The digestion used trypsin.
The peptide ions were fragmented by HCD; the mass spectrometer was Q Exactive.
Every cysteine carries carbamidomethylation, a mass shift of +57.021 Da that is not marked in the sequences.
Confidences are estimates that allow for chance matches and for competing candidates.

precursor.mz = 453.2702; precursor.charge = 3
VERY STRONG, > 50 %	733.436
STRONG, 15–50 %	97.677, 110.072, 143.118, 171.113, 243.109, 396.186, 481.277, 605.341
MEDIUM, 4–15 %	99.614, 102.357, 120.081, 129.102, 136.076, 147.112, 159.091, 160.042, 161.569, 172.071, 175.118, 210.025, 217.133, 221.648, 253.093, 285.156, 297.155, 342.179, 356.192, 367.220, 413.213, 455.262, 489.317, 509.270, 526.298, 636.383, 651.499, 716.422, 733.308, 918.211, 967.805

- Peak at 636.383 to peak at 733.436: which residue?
  The difference is 97.053, which corresponds to proline (P), residue mass 97.053.

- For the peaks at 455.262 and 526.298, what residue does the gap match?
  Gap of 71.036 observed, consistent with residue mass 71.037 for alanine (A).

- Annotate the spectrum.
  y(1) +K: 147.112
y(4) +SVR: 489.317
y(5) +F: 636.383
y(6) +P: 733.436
y(6)++: 367.220
b(2) +LG: 171.113
b(5) +LGN: 455.262
b(6) +A: 526.298
y(1)-H2O: 129.102
b(6)-NH3: 509.270
a(2): 143.118
int GN: 172.071
int GNA: 243.109
int LGN: 285.156
int GLGN: 342.179
int LGNA: 356.192
imm. F: 120.081

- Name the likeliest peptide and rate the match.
  LGLGNAVPFSVRK (prob. 99%)